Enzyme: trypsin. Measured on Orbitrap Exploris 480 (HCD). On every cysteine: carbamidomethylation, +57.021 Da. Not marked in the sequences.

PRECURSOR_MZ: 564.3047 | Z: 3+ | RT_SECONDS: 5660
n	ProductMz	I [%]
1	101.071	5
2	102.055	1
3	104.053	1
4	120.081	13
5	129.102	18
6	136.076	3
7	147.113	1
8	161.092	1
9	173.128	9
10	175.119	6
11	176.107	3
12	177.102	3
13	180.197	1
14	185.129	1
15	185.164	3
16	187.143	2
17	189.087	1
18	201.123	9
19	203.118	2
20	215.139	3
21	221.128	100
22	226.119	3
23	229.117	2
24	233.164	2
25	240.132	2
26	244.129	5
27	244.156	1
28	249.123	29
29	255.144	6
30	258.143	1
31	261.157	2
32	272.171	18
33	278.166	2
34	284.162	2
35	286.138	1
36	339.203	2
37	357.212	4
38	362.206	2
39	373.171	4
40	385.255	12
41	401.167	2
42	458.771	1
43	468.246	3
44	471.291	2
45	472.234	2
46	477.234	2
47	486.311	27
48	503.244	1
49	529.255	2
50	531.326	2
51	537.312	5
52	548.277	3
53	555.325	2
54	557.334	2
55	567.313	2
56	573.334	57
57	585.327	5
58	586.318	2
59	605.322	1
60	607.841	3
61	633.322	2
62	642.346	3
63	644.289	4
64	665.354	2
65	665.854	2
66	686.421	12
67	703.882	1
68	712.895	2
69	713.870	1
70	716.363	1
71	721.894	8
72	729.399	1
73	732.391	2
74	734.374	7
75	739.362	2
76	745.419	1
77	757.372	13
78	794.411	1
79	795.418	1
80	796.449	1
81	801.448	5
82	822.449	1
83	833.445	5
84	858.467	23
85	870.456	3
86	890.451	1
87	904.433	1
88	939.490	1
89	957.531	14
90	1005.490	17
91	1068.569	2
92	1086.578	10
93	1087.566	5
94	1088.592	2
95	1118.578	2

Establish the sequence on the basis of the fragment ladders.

With a charge of 3+, the precursor at m/z 564.3047 amounts to 1689.892 Da as a neutral molecule.

In the y series, reading runs from the C-terminus and begins at water plus a proton (19.018):
y1 175.119: +156.101 = R
y2 272.171: +97.052 = P
y3 385.255: +113.084 = L/I
y4 486.311: +101.056 = T
y5 573.334: +87.023 = S
y6 686.421: +113.087 = L/I
y7 801.448: +115.027 = D
y8 858.467: +57.019 = G
y9 957.531: +99.064 = V
y10 1086.578: +129.047 = E
Remaining mass between the last y ion and MH+: 604.32 = a gap that this step does not resolve

Start at 1.007 (a proton) and follow the b series from the N-terminus:
b2 249.123: +248.116 = a gap (could be F + T, in either order)
b3 362.206: +113.083 = L/I
b4 477.234: +115.028 = D
b5 605.322: +128.088 = K
b6 734.374: +129.052 = E
b7 833.445: +99.071 = V
b8 890.451: +57.006 = G
b9 1005.490: +115.039 = D
b10 1118.578: +113.088 = L/I

Combined: [gap 248.116]LDKEVGDLSTLPR. These steps give only the mass of each gap. L stands for leucine or isoleucine, which have the same mass.

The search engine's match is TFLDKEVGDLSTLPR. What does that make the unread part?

Gap 248.116 -> TF (248.116)
Whole peptide: calculated 1689.894 Da, measured 1689.892.

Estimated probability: 0.99
Annotated peaks: imm E at 102.055, imm F at 120.081, internal-ST-CO at 161.092, internal-LS-CO at 173.128, y1 at 175.119, internal-TL-CO at 187.143, internal-ST at 189.087, internal-LS at 201.123, internal-TL at 215.139, a2 at 221.128, internal-LD at 229.117, internal-FL-CO at 233.164, internal-KE-H2O at 240.132, internal-DK at 244.129, b2 at 249.123, y2-NH3 at 255.144, internal-KE at 258.143, internal-FL at 261.157, y2 at 272.171, y5-H2O²⁺ at 278.166, internal-EVG at 286.138, internal-LDK at 357.212, b3 at 362.206, internal-DKE at 373.171, y3 at 385.255, internal-EVGD at 401.167, b4 at 477.234, y4 at 486.311, b9²⁺ at 503.244, y5-H2O at 555.325, y5 at 573.334, b5 at 605.322, y11²⁺ at 607.841, y12²⁺ at 665.354, y12²⁺ isotope at 665.854, y6 at 686.421, y13-H2O²⁺ at 712.895, b6-H2O at 716.363, y13²⁺ at 721.894, b6 at 734.374, y14²⁺ at 795.418, y7 at 801.448, b7 at 833.445, y8 at 858.467, b8 at 890.451, y9 at 957.531, b9 at 1005.490, y10-H2O at 1068.569, y10 at 1086.578, b10 at 1118.578